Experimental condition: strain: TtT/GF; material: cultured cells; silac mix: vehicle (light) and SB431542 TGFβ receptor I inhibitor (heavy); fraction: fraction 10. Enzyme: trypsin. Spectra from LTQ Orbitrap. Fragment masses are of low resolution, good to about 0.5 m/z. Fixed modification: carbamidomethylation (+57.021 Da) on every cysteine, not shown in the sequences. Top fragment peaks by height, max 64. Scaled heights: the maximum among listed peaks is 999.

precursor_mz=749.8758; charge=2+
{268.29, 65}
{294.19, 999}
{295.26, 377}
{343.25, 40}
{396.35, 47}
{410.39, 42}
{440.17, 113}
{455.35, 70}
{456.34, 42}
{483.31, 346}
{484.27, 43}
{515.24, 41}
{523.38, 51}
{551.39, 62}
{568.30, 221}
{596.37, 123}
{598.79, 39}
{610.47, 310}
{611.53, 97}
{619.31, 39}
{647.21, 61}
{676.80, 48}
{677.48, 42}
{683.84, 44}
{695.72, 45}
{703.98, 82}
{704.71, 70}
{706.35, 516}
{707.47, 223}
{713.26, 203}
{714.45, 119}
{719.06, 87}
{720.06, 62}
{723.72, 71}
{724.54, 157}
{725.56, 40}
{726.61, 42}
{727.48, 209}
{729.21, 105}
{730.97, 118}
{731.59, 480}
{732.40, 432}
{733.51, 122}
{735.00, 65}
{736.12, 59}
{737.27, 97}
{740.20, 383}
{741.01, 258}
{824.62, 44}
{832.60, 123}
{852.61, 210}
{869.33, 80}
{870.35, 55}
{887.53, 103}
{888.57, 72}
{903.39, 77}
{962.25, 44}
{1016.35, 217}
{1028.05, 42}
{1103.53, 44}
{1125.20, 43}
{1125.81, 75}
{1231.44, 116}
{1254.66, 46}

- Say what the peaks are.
  * 268.29 = y2+ +SR(+6.02)
* 396.35 = y3+ +Q
* 483.31 = y4+ +S
* 596.37 = y5+ +L
* 724.54 = y6+ +Q
* 852.61 = y7+ +Q
* 1254.66 = y10+ +ECI
* 647.21 = b5+
* 903.39 = b7+ +QQ
* 1016.35 = b8+ +L
* 1103.53 = b9+ +S
* 1231.44 = b10+ +Q
* 619.31 = a5+
* 484.27 = y4+ isotope
* 725.56 = y6+ isotope

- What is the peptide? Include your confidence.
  {"MIECIQQLSQSR(+6.02)": "99%"}

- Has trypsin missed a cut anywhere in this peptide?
  None were missed.

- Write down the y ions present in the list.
  y2, y3, y4, y5, y6, y7 and y10.